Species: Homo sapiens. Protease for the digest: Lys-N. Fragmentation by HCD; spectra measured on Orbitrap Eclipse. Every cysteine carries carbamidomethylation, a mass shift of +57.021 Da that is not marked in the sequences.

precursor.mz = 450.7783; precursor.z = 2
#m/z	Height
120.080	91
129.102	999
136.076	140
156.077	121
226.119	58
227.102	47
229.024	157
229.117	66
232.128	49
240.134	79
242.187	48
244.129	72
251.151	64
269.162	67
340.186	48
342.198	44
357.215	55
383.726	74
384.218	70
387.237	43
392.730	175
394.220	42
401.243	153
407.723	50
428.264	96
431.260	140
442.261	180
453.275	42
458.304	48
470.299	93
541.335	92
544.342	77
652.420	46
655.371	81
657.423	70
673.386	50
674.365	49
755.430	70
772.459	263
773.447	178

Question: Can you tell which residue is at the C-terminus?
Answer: V = valine.

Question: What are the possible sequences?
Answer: KDLLKANV - confident, 99%

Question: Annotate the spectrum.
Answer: y2 (232.13) | y4 (431.26) | y5 (544.34) | y6 (657.42) | y7 (772.46) | b2 (244.13) | b3 (357.22) | b4 (470.30) | y7-NH3 (755.43) | b2-H2O (226.12) | b2-NH3 (227.10) | b3-NH3 (340.19) | b4-NH3 (453.28) | b7-NH3++ (383.73) | parent-NH3++ (442.26)

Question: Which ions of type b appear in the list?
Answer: b2, b3 and b4.